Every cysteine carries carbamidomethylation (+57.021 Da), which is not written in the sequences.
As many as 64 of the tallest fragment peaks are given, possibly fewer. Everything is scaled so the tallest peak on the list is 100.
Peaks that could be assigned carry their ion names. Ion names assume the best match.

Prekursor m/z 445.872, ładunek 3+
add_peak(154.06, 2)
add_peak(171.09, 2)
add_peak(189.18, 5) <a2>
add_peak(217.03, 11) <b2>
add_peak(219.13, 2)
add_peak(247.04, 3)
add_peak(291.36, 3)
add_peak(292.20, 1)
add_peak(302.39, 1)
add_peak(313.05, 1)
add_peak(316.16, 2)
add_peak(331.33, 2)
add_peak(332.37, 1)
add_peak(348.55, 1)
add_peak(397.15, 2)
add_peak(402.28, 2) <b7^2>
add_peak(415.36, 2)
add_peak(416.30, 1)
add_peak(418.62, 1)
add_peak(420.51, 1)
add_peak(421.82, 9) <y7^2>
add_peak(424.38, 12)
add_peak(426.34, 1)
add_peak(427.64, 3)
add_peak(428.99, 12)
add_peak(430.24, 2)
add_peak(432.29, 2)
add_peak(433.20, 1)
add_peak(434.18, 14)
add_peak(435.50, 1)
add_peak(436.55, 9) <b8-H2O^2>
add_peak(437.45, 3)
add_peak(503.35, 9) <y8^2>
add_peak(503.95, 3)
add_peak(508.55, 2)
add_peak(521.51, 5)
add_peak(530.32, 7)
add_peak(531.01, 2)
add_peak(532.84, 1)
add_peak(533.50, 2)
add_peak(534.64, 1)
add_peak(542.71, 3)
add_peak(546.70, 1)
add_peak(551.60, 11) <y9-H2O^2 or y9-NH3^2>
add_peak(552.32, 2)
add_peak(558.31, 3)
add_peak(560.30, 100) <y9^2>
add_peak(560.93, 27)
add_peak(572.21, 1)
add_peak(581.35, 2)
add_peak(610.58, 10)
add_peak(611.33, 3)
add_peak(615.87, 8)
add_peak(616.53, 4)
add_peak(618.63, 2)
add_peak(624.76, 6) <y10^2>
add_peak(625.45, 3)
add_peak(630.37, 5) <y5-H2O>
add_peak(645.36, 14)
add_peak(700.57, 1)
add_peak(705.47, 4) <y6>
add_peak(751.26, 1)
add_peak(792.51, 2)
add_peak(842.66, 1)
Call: SENYHGDSIWK (very high)
Calculated monoisotopic mass: 1334.5891 Da
Explained intensity: 47%
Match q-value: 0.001
Source protein: Nucleoporin NUP120 (NUP120, P35729)
Location: 799-809
Organism: Saccharomyces cerevisiae
Precursor neutral mass: 1334.594 Da
Stretches of unproven order: G6-D7, S8-K11

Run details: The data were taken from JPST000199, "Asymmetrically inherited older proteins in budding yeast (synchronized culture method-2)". Organism(s): Saccharomyces cerevisiae. The study seeks yeast proteins whose older copies are preferentially retained by mother cells at division, which may contribute to replicative aging. Virgin G1 cells were grown through one synchronized cycle while newly synthesized proteins were labelled with stable-isotope amino acids; mother and daughter cells were then separated and their proteomes analysed in three datasets, each fractionated. Recorded for this sample: run type: fraction series; material: mother cells; time: one synchronized cell cycle from virgin G1 cells; fraction: 8. Proteins were subjected to digestion with trypsin. Instrument = LTQ Orbitrap. Low-resolution MS/MS; allow 0.5 m/z on fragment masses.